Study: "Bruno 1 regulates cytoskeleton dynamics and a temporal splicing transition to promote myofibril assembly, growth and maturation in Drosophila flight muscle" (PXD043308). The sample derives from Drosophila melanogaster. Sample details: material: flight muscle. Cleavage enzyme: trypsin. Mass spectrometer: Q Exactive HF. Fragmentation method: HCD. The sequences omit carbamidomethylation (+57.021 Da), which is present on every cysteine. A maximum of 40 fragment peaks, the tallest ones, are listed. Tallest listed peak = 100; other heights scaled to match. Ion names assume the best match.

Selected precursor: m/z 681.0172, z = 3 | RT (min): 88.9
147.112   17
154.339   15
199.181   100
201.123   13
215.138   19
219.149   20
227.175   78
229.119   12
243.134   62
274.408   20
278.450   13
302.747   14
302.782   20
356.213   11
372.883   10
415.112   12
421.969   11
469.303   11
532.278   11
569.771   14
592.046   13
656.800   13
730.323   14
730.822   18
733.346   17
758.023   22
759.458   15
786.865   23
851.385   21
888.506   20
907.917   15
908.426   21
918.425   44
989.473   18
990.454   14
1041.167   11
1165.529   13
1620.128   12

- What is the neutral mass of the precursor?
  2040.030 Da [(m/z − 1.00728) × 3].

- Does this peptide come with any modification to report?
  No modification to report.

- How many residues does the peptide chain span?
  The peptide has 20 residues.

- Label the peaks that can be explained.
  {"y1": 147.11, "a2": 199.18, "y2-NH3": 201.12, "int IE-CO": 215.14, "b2": 227.18, "int IE": 243.13, "b4": 469.30, "y5": 532.28, "y14^2": 656.80, "y15^2": 730.32, "y15^2+i": 730.82, "y8": 733.35, "y16^2": 786.87, "y17^2": 851.39, "y10": 918.43, "y11": 989.47}

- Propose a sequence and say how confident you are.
  LLIEIFADHAGQSGGGEQAK [0.99]